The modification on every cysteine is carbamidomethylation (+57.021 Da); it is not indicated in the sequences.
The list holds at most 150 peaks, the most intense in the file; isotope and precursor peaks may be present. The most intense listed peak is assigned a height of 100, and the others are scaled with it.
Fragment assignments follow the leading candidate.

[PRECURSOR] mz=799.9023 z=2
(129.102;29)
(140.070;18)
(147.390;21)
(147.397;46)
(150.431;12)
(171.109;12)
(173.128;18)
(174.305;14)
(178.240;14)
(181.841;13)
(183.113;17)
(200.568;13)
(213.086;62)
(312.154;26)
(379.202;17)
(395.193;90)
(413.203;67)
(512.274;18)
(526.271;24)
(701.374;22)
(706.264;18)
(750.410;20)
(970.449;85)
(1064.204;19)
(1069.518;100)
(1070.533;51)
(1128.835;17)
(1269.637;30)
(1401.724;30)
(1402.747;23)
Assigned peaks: y3 +TMK at 379.202, y4 +F at 526.271, y8 at 970.449, y9 +V at 1069.518, y11 +TV at 1269.637, y1-H2O at 129.102, b2-H2O at 213.086, b3-H2O at 312.154, b4-H2O at 413.203, b5-H2O at 512.274
Suggested sequence: ETVTVVTDEVFTMK, highly likely
Modifications: none
Calculated monoisotopic mass: 1597.7909 Da
Precursor mass error: -0.5 ppm
Share of listed intensity explained: 48%
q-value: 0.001
Observed mass: 1597.790 Da

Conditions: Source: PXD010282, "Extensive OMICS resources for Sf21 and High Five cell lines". The study's record names Spodoptera frugiperda and Trichoplusia ni. Recorded for this sample: strain: High Five; material: cells; extract: tryptic peptides, high pH reversed-phase prefractionated; method: MaxQuant Andromeda peak list, HCD FTMS. For digestion, trypsin was used. Fragment m/z values are singly charged equivalents where a charge could be assigned, and as recorded otherwise.